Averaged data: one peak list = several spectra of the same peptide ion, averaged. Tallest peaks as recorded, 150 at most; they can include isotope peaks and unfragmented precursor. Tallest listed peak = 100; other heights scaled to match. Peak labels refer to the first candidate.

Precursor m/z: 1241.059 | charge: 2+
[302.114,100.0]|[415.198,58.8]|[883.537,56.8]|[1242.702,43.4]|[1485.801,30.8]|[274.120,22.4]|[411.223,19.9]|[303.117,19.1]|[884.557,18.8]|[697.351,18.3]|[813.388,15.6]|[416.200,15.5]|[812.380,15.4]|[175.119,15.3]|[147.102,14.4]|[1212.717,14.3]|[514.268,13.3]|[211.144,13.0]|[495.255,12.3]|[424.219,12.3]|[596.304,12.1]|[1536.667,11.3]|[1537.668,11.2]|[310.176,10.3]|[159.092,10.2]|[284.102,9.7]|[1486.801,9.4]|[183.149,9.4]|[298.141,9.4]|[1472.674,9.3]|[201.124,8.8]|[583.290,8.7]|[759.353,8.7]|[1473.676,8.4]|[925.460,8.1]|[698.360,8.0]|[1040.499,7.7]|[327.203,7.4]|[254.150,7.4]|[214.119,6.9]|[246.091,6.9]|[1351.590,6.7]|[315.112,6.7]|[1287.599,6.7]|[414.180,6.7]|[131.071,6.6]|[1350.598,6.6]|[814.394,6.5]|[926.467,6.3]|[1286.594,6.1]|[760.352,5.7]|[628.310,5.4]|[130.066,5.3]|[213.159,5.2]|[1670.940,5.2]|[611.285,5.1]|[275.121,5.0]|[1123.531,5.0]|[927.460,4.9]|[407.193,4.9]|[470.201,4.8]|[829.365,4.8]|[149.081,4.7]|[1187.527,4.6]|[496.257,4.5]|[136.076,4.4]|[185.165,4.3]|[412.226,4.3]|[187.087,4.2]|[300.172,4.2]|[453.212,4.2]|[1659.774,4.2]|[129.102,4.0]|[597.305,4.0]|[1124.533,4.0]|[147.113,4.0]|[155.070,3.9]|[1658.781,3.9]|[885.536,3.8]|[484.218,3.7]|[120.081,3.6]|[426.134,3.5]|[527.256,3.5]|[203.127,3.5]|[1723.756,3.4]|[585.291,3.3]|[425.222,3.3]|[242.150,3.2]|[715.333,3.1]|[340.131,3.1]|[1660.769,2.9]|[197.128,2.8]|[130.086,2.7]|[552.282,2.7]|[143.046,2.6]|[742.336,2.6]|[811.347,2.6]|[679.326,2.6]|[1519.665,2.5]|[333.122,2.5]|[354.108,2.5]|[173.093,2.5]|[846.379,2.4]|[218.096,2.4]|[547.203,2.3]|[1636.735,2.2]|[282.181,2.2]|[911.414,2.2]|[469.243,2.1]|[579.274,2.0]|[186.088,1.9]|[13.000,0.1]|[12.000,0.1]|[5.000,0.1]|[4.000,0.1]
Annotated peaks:
* 129.102 = y1-H2O
* 130.086 = y1-NH3
* 136.076 = Y immonium
* 147.113 = y1
* 159.092 = W immonium
* 173.093 = int TA
* 185.165 = int LV-CO
* 186.088 = int AN
* 213.159 = int LV
* 214.119 = int VN
* 218.096 = int NM-CO
* 246.091 = int NM
* 274.120 = a2
* 275.121 = a2 isotope
* 284.102 = b2-H2O
* 300.172 = int WL
* 302.114 = b2
* 303.117 = b2 isotope
* 310.176 = y2
* 315.112 = int NMS-H2O
* 327.203 = int LVN
* 333.122 = int NMS
* 407.193 = y3-NH3
* 415.198 = b3
* 416.200 = b3 isotope
* 424.219 = y3
* 425.222 = y3 isotope
* 426.134 = int YM(ox)D
* 495.255 = y4
* 496.257 = y4 isotope
* 514.268 = b4
* 579.274 = y5-NH3
* 596.304 = y5
* 597.305 = y5 isotope
* 611.285 = b5-NH3
* 628.310 = b5
* 697.351 = y6
* 698.360 = y6 isotope
* 759.353 = b6
* 760.352 = b6 isotope
* 812.380 = y7
* 813.388 = y7 isotope
* 814.394 = y7 2nd isotope
* 829.365 = b7-NH3
* 846.379 = b7
* 925.460 = y8
* 926.467 = y8 isotope
* 927.460 = y8 2nd isotope
* 1040.499 = y9
* 1123.531 = y10-CH4SO
* 1124.533 = y10-CH4SO isotope
* 1187.527 = y10
* 1286.594 = y11-CH4SO
* 1287.599 = y11-CH4SO isotope
* 1350.598 = y11
* 1351.590 = y11 isotope
* 1472.674 = y12-CH4SO
* 1473.676 = y12-CH4SO isotope
* 1536.667 = y12
* 1537.668 = y12 isotope
* 1658.781 = y14-CH4SO
* 1659.774 = y14-CH4SO isotope
* 1660.769 = y14-CH4SO 2nd isotope
Call: DWLVNMSVWYM(ox)DIDTTANYK
ID confidence: confident, 99%
Chemical formula: C112H161N25O35S2 | Monoisotopic mass: 2480.1028 Da | Share of listed intensity explained: 60% | Backbone bonds with an ion: 18 of 19 | Protein: Outer membrane protein W (ompW, P0A915) | Protein's organism: Escherichia coli

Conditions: The sample was obtained from Escherichia coli. Fragmentation by HCD.